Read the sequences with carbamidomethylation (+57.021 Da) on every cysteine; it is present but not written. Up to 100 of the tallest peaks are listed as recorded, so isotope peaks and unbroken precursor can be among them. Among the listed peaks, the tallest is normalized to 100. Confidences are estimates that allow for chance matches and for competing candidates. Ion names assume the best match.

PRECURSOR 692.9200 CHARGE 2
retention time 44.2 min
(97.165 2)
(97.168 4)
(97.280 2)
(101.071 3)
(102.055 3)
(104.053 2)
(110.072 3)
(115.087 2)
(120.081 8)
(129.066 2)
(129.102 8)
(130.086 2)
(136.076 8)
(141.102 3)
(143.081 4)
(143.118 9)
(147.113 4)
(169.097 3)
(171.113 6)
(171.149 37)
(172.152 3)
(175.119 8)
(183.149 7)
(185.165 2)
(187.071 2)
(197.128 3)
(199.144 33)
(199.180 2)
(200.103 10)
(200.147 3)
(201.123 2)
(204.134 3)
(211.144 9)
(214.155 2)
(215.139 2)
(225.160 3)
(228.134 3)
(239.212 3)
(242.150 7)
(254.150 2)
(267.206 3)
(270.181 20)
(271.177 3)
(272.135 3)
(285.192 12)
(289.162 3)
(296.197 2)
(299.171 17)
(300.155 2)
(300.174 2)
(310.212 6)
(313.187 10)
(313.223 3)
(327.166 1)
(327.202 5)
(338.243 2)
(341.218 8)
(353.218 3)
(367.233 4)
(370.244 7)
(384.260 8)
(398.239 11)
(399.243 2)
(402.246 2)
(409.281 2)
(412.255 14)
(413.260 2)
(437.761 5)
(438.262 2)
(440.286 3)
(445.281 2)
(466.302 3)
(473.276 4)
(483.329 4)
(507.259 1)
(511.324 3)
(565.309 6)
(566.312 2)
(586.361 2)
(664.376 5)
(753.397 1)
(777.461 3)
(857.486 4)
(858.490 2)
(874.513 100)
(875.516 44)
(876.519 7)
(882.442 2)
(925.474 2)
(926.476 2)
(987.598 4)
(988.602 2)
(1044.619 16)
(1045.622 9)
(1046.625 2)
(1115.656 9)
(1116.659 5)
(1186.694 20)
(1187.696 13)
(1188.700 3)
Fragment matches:
| m/z | ion |
|---|---|
| 175.119 | y1 +R |
| 289.162 | y2 +N |
| 402.246 | y3 +I |
| 565.309 | y4 +Y |
| 664.376 | y5 +V |
| 777.461 | y6 +L |
| 874.513 | y7 +P |
| 437.761 | y7²⁺ |
| 987.598 | y8 +I |
| 1044.619 | y9 +G |
| 1115.656 | y10 +A |
| 1186.694 | y11 +A |
| 199.144 | b2 +VV |
| 270.181 | b3 +A |
| 341.218 | b4 +A |
| 398.239 | b5 +G |
| 511.324 | b6 +I |
| 272.135 | y2-NH3 |
| 857.486 | y7-NH3 |
| 171.149 | a2 |
| 313.223 | a4 |
| 370.244 | a5 |
| 483.329 | a6 |
| 101.071 | AG-CO internal |
| 115.087 | AA-CO internal |
| 129.066 | AG internal |
| 143.081 | AA internal |
| 143.118 | VA-CO internal |
| 171.113 | VA internal |
| 183.149 | IP-CO internal |
| 200.103 | AAG internal |
| 211.144 | IP internal |
| 228.134 | IN internal |
| 242.150 | VAA internal |
| 299.171 | VAAG internal |
| 310.212 | PLV internal |
| 313.187 | AAGI internal |
| 473.276 | PLVY internal |
| 586.361 | PLVYI internal |
| 136.076 | Imm-Y |
| 172.152 | a2 isotope |
| 200.147 | b2 isotope |
| 300.174 | VAAG internal isotope |
| 399.243 | b5 isotope |
| 438.262 | y7²⁺ isotope |
| 566.312 | y4 isotope |
| 858.490 | y7-NH3 isotope |
| 875.516 | y7 isotope |
| 876.519 | y7 2nd isotope |
| 988.602 | y8 isotope |
| 1045.622 | y9 isotope |
| 1046.625 | y9 2nd isotope |
| 1116.659 | y10 isotope |
| 1187.696 | y11 isotope |
| 1188.700 | y11 2nd isotope |
Suggested sequence: VVAAGIPLVYINR
Estimated confidence: confident, 99%
Modified residues: none; Formula: C65H109N17O16; Precursor error: +1.2 ppm; Intensity explained: 78%; Bonds covered: 11 of 12; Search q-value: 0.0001; Observed mass: 1383.825 Da; Residues whose order the peaks leave open: none

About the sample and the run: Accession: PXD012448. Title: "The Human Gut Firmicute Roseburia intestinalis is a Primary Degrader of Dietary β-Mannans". The sample under study is from Roseburia intestinalis L1-82. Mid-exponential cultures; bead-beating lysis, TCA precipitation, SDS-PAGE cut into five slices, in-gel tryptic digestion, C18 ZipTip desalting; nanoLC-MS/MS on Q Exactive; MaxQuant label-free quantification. The sample: strain: L1-82; genome: PRJNA30005; medium: YCFA with 0.5% glucose; time: mid-exponential phase. The protease used was trypsin. Acquisition: HCD on Q Exactive.